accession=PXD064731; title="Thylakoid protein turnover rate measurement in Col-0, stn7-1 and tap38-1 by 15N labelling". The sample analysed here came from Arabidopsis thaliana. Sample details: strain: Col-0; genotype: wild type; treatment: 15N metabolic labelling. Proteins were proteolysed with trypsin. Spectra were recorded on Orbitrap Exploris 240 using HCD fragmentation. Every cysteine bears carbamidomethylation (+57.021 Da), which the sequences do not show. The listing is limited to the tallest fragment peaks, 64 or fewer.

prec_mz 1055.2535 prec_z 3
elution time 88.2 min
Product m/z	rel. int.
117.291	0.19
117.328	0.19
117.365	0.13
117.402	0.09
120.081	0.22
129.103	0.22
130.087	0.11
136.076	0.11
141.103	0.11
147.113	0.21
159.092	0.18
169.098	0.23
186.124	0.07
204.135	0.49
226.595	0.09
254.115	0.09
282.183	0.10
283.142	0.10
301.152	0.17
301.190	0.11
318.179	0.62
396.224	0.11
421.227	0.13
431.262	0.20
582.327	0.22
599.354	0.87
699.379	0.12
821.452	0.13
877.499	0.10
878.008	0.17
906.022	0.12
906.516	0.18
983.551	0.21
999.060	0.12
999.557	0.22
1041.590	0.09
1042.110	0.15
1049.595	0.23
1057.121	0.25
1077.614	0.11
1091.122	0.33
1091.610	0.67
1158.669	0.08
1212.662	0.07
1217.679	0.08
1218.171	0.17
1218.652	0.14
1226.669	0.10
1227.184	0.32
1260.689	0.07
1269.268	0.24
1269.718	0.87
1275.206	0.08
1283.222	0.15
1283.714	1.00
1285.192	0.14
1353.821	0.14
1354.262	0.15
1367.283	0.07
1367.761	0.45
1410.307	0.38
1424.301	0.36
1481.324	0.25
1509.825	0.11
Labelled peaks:
  599.354 y6
  318.179 y3
  204.135 y2
  1091.122 b19^2+
  1049.595 prec-NH3^3+
  999.557 b17^2+ M+1
  120.081 immonium F
  582.327 y6-NH3
  129.103 y1-H2O
  983.551 y10
  147.113 y1
  431.262 y4
  906.516 b16^2+ M+1
  159.092 immonium W
  878.008 b15^2+ M+1
  301.152 y3-NH3
  1218.171 b22-NH3^2+
  1283.222 b23^2+
  421.227 b6^2+
  906.022 b16^2+
  999.060 b17^2+
  396.224 internal-PAIN
  1509.825 b13-H2O
  130.087 y1-NH3
  282.183 internal-LAP
  877.499 b15^2+
  1226.669 b22^2+
  1217.679 b22-H2O^2+
  1367.283 y26-NH3^2+
  186.124 y2-H2O
Best hit: NWLRRDLNVVGFGLIGWLAPSSIPAINGK
Reliability: highly likely, 90%
PTMs: none | Chemical formula: C147H231N41O37 | Calculated mass: 3162.7455 Da | Intensity explained: 45% | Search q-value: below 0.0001 | Observed mass: 3162.739 Da | Order not fixed by the main ion series: N1-D6, L7-I15, L18-A19, P20-S22, P24-A25